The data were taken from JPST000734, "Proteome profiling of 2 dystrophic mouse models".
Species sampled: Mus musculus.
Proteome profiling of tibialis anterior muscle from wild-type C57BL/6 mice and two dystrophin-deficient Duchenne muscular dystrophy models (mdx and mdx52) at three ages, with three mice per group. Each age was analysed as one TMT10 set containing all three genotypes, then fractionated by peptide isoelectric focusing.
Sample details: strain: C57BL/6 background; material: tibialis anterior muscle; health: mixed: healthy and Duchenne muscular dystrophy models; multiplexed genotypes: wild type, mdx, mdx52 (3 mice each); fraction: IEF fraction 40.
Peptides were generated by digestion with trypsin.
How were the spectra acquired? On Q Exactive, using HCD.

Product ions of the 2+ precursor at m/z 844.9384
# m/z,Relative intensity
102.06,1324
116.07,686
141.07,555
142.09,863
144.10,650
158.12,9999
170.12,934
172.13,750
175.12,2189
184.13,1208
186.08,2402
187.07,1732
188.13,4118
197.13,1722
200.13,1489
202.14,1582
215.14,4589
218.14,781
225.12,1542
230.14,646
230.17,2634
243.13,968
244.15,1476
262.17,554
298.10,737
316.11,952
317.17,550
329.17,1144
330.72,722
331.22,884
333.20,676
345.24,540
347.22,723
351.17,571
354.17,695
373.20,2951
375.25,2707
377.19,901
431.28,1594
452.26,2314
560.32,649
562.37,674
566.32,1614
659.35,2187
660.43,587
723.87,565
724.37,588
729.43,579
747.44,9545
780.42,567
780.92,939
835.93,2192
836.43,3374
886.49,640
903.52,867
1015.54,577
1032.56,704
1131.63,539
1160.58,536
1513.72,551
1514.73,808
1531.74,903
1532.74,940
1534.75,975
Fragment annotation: [(175.12, "y1"), (660.43, "y3"), (903.52, "y5"), (1032.56, "y6"), (1131.63, "y7"), (566.32, "y7(2+)"), (659.35, "y9(2+)"), (723.87, "y10(2+)"), (780.42, "y11(2+)"), (243.13, "b2"), (886.49, "y5-NH3"), (1015.54, "y6-NH3"), (225.12, "b2-H2O"), (354.17, "b3-H2O"), (102.06, "a1"), (215.14, "a2"), (835.93, "prec-H2O(2+)"), (298.10, "int(EGE-H2O)"), (316.11, "int(EGE)"), (230.17, "tag ion"), (724.37, "y10(2+) iso1"), (780.92, "y11(2+) iso1"), (836.43, "prec-H2O(2+) iso1")]
ID: ELEGEVENEQK(+229.16)R (prob. 99%)
Modifications: a TMT 6/10/11-plex tag on K11; Formula: C67[13C]4H118N19[15N]O27; Precursor mass error: +2.5 ppm; Intensity explained: 33%; Measured neutral mass: 1687.862 Da